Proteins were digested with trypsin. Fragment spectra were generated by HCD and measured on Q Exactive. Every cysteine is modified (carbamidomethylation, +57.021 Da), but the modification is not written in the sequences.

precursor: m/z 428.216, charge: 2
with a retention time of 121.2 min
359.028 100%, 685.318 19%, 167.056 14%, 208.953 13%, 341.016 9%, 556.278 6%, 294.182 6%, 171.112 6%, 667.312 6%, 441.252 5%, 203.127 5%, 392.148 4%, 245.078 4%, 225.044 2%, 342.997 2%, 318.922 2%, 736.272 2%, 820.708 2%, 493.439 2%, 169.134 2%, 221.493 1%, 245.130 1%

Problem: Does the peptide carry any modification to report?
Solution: None.

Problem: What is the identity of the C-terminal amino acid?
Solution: Lysine, i.e. K.

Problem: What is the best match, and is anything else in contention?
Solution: GLEDFFK (high, 99%)

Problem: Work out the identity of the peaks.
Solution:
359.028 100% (?), 685.318 19% (y5), 167.056 14% (?), 208.953 13% (?), 341.016 9% (?), 556.278 6% (y4), 294.182 6% (y2), 171.112 6% (b2), 667.312 6% (y5-H2O), 441.252 5% (y3), 203.127 5% (?), 392.148 4% (int. EDF), 245.078 4% (?), 225.044 2% (?), 342.997 2% (?), 318.922 2% (?), 736.272 2% (?), 820.708 2% (?), 493.439 2% (?), 169.134 2% (?), 221.493 1% (?), 245.130 1% (?)

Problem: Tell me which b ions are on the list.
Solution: b2.

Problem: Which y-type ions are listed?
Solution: y2, y3, y4 and y5.

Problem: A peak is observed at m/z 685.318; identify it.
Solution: m/z 685.318 is y5: the last 5 residues (EDFFK), charge 1+.